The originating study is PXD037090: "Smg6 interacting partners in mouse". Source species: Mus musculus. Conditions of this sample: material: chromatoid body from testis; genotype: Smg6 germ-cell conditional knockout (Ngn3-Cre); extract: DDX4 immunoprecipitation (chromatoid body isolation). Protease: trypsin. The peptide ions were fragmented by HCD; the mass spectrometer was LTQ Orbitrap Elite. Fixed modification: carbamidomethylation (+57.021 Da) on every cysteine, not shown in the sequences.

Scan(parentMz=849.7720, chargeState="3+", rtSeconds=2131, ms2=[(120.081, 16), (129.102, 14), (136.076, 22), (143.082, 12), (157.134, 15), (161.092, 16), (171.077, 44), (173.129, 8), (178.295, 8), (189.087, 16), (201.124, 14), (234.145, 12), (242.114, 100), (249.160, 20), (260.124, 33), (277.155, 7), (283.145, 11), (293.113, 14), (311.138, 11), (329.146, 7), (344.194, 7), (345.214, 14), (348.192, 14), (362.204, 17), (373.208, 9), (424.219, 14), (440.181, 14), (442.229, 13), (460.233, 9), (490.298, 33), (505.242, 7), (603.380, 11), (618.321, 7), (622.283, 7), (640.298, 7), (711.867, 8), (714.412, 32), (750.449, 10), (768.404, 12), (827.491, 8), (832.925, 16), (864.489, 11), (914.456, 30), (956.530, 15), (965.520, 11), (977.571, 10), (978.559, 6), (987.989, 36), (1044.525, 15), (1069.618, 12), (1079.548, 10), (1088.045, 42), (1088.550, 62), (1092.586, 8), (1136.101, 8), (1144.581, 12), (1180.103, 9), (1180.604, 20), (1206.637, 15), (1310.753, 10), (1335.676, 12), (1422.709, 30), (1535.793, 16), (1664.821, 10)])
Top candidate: STAISLFYELSENDLNFIKQSK
Certainty: 0.99
PTMs: none; Share of listed intensity explained: 82%; Bond coverage: 19 of 21; Residues the ladder does not order: S1-T2, S21-K22
Identified fragments: immonium F (120.081); y1-18 (129.102); immonium Y (136.076); a2 (161.092); b2-18 (171.077); internal IS-28 (173.129); b2 (189.087); internal IS (201.124); y2 (234.145); b3-18 (242.114); b3 (260.124); internal FY-28 (283.145); internal YE (293.113); internal FY (311.138); y3-18 (344.194); a4 (345.214); internal SLF (348.192); y3 (362.204); b4 (373.208); internal LFY (424.219); internal FYE (440.181); b5-18 (442.229); b5 (460.233); y4 (490.298); y5 (603.380); y12^2 (711.867); y6 (750.449); y13^2 (768.404); y14^2 (832.925); y7 (864.489); y15^2 (914.456); y8 (977.571); y16^2 (987.989); y17^2 (1044.525); y18-17^2 (1079.548); y18^2 (1088.045); y18^2 M+1 (1088.550); y9 (1092.586); y19-17^2 (1136.101); y19^2 (1144.581); y20^2 (1180.103); y20^2 M+1 (1180.604); y10 (1206.637); y11 (1335.676); y12 (1422.709); y13 (1535.793); y14 (1664.821)
Probably mixed in: LYNNITFEELGALLEIPAAKAEK/3 at m/z 849.80, with b2 (277.155); b4 (505.242); b5 (618.321); y7 (714.412); y8 (827.491); y9 (956.530); y10 (1069.618); y13 (1310.753)